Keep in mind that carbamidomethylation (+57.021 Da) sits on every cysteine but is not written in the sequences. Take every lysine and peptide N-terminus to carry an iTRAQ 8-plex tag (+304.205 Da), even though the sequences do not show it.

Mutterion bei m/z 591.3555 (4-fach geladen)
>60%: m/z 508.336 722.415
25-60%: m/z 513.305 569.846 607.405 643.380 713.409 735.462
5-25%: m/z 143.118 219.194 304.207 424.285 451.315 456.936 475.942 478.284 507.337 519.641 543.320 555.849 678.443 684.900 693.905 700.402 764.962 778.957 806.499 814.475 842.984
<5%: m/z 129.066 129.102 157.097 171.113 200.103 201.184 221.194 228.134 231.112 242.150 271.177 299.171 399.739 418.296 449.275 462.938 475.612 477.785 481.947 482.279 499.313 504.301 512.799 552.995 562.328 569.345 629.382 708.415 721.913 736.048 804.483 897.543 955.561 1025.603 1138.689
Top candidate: LAAHTVGALFTGIAGAVGK
Match probability: 0.99
PTMs: only the fixed ones; Molecular formula: C94[13C]14H180N28[15N]2O28; Mass error: -2.7 ppm; Matched intensity: 80%; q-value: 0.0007; Source protein: Uncharacterized protein (PTTT1_LOCUS33242, A0A8J9T7E9); Location: 134-152; Species: Phaeodactylum tricornutum; Neutral mass: 2361.393 Da; Order taken from the database: A2-T5
Assignments:
  129.07 internal GA
  129.10 internal VG-CO
  143.12 internal GI-CO
  157.10 internal VG
  171.11 internal GI
  200.10 internal AGA
  228.13 internal VGA
  242.15 internal GAL
  299.17 internal GIAG
  304.21 y(3) 2+
  399.74 b(5) 2+
  418.30 b(1)
  449.28 b(6) 2+
  451.32 y(1)
  477.79 b(7) 2+
  504.30 b(8)-H2O 2+
  508.34 y(2)
  513.31 b(8) 2+
  569.85 b(9) 2+
  607.41 y(3)
  643.38 b(10) 2+
  678.44 y(4)
  684.90 b(11)-H2O 2+
  693.91 b(11) 2+
  713.41 b(12)-H2O 2+
  722.42 b(12) 2+
  735.46 y(5)
  778.96 b(13) 2+
  806.50 y(6)
  814.48 b(14) 2+
  842.98 b(15) 2+
  897.54 b(6)
  1025.60 b(8)
  1138.69 b(9)

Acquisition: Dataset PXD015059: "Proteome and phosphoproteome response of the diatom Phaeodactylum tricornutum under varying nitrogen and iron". The sample was obtained from Phaeodactylum tricornutum. Proteolysis: trypsin. Instrument for these spectra: LTQ Orbitrap Velos.